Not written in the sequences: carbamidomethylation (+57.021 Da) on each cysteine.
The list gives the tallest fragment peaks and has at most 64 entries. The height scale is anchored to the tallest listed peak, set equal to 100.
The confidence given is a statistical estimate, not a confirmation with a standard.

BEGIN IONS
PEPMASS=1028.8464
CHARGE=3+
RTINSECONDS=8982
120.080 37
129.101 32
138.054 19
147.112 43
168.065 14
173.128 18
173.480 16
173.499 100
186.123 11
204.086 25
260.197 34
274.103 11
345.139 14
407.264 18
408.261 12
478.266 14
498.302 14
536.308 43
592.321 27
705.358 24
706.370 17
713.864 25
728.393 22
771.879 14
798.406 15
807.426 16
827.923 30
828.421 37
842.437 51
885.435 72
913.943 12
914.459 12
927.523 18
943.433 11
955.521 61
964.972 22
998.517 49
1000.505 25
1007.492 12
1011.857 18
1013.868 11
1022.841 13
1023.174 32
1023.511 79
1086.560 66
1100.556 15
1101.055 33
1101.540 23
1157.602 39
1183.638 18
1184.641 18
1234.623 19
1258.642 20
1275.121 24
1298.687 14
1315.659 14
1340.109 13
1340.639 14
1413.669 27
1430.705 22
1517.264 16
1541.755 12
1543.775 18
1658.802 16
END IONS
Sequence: VREITENLMATGDLDQDGKISFDEFIK
ID confidence: confident
Alternative assignments: none found
Mods: none; Precursor mass error: +1.7 ppm; Share of listed intensity explained: 72%; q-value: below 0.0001; Protein match: Plastin-2 (Lcp1, Q61233); Protein's organism: Mus musculus; Stretches of unproven order: V1-I4, T5-E6, Q16-D17, G18-K19, F22-D23
Peaks accounted for: prec-NH3^3 isotope at 1023.511 | y7 at 885.435 | b9 at 1086.560 | b8 at 955.521 | b7 at 842.437 | y8 at 998.517 | y4 at 536.308 | y1 at 147.112 | b10 at 1157.602 | b2-NH3^2 at 120.080 | y14^2 isotope at 828.421 | y2 at 260.197 | b20^2 isotope at 1101.055 | y1-H2O at 129.101 | prec-NH3^3 at 1023.174 | y14^2 at 827.923 | b13-NH3 at 1413.669 | y10^2 at 592.321 | y12^2 at 713.864 | y12-NH3^2 at 705.358 | b23^2 at 1275.121 | b13 at 1430.705 | b6 at 728.393 | b11 at 1258.642 | b14 at 1543.775 | y10 isotope at 1184.641 | y3 at 407.264 | a8 at 927.523 | y10 at 1183.638 | b15 at 1658.802 | y6 at 798.406 | b20^2 at 1100.556 | int. TEN at 345.139 | b12 at 1315.659 | b4 at 498.302 | b8^2 at 478.266 | prec-H2O^3 at 1022.841 | y13 at 1541.755 | y16^2 at 913.943 | int. TGD at 274.103 | int. GK at 186.123

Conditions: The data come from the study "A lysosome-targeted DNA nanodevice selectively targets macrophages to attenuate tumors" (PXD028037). Species sampled: Mus musculus. The proteins were cleaved with trypsin. Fragmentation: HCD; instrument: Orbitrap Fusion Lumos.